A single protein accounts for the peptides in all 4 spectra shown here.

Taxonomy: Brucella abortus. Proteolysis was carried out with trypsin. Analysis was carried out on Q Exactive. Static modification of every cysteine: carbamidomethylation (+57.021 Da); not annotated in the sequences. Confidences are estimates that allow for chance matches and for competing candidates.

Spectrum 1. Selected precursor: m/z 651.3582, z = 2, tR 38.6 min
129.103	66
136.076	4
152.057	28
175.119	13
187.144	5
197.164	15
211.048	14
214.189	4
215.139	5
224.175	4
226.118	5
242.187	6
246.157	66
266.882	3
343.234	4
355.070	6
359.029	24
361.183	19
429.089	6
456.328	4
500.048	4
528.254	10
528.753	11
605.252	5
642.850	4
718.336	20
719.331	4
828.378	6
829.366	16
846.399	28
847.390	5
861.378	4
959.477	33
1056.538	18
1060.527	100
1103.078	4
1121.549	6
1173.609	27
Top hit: KITLQLEDDAR [high]
Ions assigned:
- 175.119: y1
- 187.144: int(IT-CO)
- 214.189: a2
- 215.139: int(IT)
- 224.175: b2-H2O
- 242.187: b2
- 246.157: y2
- 343.234: b3
- 361.183: y3
- 605.252: y5
- 642.850: p-NH3++
- 718.336: y6
- 828.378: y7-H2O
- 829.366: y7-NH3
- 846.399: y7
- 959.477: y8
- 1060.527: y9
- 1173.609: y10

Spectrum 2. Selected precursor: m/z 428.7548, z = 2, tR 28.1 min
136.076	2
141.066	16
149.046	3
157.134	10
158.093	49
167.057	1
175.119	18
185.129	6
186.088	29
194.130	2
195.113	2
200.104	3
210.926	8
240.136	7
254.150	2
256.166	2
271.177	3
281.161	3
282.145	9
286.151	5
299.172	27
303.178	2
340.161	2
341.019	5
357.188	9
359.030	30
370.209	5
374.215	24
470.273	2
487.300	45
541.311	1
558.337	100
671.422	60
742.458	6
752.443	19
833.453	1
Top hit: NALAIAQR [high]
Ions assigned:
- 157.134: int(AL-CO)
- 158.093: a2
- 175.119: y1
- 185.129: int(AL)
- 186.088: b2
- 200.104: int(AQ)
- 256.166: int(ALA)
- 271.177: a3
- 281.161: b3-H2O
- 282.145: b3-NH3
- 286.151: y2-NH3
- 299.172: b3
- 303.178: y2
- 357.188: y3-NH3
- 370.209: b4
- 374.215: y3
- 470.273: y4-NH3
- 487.300: y4
- 541.311: y5-NH3
- 558.337: y5
- 671.422: y6
- 742.458: y7

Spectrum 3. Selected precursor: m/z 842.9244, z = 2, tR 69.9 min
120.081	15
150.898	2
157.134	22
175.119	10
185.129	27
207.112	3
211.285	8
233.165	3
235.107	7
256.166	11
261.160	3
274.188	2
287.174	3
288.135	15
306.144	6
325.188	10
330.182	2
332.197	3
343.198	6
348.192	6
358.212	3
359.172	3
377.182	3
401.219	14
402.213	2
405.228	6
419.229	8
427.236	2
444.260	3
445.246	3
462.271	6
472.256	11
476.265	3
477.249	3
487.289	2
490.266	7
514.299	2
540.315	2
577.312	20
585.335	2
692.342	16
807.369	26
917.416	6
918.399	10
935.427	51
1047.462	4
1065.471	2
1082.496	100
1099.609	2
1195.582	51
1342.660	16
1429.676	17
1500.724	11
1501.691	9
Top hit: ALASFLFQDDTAMVR [high]
Ions assigned:
- 120.081: F immonium
- 157.134: a2
- 175.119: y1
- 185.129: b2
- 207.112: int(SF-CO)
- 233.165: int(FL-CO)
- 235.107: int(SF)
- 256.166: b3
- 261.160: int(FL)
- 274.188: y2
- 288.135: int(ASF-H2O)
- 306.144: int(ASF)
- 325.188: b4-H2O
- 330.182: int(SFL-H2O)
- 343.198: b4
- 348.192: int(SFL)
- 405.228: y3
- 419.229: int(LASF)
- 462.271: a5
- 472.256: b5-H2O
- 476.265: y4
- 490.266: b5
- 577.312: y5
- 585.335: b6-H2O
- 692.342: y6
- 807.369: y7
- 917.416: y8-H2O
- 918.399: y8-NH3
- 935.427: y8
- 1065.471: y9-NH3
- 1082.496: y9
- 1195.582: y10
- 1342.660: y11
- 1429.676: y12
- 1500.724: y13

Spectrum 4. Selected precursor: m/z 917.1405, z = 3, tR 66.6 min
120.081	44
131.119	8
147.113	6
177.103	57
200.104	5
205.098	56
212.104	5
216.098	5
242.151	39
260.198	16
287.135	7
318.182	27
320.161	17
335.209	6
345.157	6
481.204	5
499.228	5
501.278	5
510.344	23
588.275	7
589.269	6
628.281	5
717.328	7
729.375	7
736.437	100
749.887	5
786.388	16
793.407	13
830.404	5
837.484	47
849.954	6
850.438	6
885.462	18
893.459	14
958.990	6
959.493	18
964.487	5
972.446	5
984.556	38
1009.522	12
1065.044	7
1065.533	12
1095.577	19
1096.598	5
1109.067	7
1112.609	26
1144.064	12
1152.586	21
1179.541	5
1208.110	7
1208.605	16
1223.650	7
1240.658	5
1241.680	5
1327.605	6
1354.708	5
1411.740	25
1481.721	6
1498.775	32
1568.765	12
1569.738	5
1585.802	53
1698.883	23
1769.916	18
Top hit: GFIQSAQTFALSSGNQQFTPEHILK [high]
Ions assigned:
- 120.081: F immonium
- 147.113: y1
- 177.103: a2
- 200.104: int(AQ)
- 205.098: b2
- 216.098: int(QS)
- 242.151: int(IQ)
- 260.198: y2
- 287.135: int(QSA)
- 318.182: b3
- 320.161: int(TFA)
- 510.344: y4
- 736.437: y6
- 749.887: y13++
- 793.407: y14++
- 837.484: y7
- 849.954: y15++
- 885.462: y16++
- 958.990: y17++
- 984.556: y8
- 1009.522: y18++
- 1065.044: y19-NH3++
- 1095.577: y9-NH3
- 1109.067: y20++
- 1112.609: y9
- 1144.064: y21-NH3++
- 1152.586: y21++
- 1208.110: y22-NH3++
- 1208.605: y22-NH3++ isotope
- 1223.650: y10-NH3
- 1240.658: y10
- 1354.708: y11
- 1411.740: y12
- 1481.721: y13-NH3
- 1498.775: y13
- 1568.765: y14-NH3
- 1585.802: y14
- 1698.883: y15
- 1769.916: y16

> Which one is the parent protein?
Chaperone protein ClpB (clpB, Q57B27).

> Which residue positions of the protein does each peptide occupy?
GFIQSAQTFALSSGNQQFTPEHILK (12-36), NALAIAQR (485-492), ALASFLFQDDTAMVR (617-631), KITLQLEDDAR (790-800).

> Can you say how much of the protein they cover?
59 of 874 residues covered (7%).